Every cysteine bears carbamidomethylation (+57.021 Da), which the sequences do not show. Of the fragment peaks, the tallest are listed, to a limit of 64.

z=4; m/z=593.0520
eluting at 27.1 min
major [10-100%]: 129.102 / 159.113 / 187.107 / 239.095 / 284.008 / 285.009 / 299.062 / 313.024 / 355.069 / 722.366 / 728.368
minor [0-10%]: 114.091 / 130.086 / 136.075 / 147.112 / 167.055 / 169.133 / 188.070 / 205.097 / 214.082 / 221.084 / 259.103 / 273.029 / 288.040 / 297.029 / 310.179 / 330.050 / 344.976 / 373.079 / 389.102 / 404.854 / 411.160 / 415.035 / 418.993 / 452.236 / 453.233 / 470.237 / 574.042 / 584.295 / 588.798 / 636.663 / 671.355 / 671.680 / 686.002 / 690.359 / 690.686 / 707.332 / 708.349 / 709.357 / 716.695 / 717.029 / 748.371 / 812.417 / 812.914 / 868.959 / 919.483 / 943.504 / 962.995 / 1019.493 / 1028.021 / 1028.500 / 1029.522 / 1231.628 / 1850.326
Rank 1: SVGGGSSTIKYTTTSSSSRKSYK [near certain]
Calculated mass: 2368.1870 Da; Precursor error: -3.4 ppm; Backbone bonds with an ion: 13 of 22; Measured neutral mass: 2368.179 Da; Stretches of unproven order: S1-V2, Y11-T12, S15-S21
Peak assignments: 129.102 y1-H2O; 130.086 y1-NH3; 136.075 immonium Y; 147.112 y1; 159.113 a2; 187.107 b2; 259.103 int. GGGS; 310.179 y2; 588.798 prec-NH3^4+; 671.355 y18^3+; 690.359 y19^3+; 709.357 y20^3+; 728.368 y21^3+; 748.371 y13^2+; 812.417 y14^2+; 812.914 y14^2+ 13C; 868.959 y15^2+; 919.483 y16^2+; 962.995 y17^2+; 1029.522 y9; 1231.628 y11

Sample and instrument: The sample was obtained from Homo sapiens. The technique used to fragment the peptides was HCD.